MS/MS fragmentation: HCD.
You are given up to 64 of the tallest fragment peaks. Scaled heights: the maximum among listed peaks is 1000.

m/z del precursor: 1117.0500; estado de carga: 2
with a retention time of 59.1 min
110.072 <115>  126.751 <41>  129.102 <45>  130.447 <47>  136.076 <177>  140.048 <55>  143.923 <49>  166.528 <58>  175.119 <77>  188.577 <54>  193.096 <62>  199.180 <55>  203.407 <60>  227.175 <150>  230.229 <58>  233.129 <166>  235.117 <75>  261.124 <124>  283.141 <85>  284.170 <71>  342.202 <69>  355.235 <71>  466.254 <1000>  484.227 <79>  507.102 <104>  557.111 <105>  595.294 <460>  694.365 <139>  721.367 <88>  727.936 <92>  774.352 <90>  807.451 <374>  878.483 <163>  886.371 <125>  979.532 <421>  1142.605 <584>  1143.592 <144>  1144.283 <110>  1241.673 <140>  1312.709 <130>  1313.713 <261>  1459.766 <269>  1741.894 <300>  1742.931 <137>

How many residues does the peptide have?
It has 21 residues.

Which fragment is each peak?
175.119 y1 +R, 466.254 y4 +PHG, 595.294 y5 +E, 694.365 y6 +V, 807.451 y7 +L, 878.483 y8 +A, 979.532 y9 +T, 1142.605 y10 +Y, 1241.673 y11 +V, 1312.709 y12 +A, 1459.766 y13 +F, 1741.894 y16 +PAN, 261.124 b2 +PY, 774.352 b8, 233.129 a2, 283.141 int(PAN), 342.202 int(LVE), 110.072 imm. H, 136.076 imm. Y

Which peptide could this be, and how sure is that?
PYSGSPANFAVYTALVEPHGR
Conf.: 90%
Close rivals: none

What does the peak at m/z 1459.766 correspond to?
That's y13 at m/z 1459.766, in other words the last 13 residues (FAVYTALVEPHGR), charge 1+.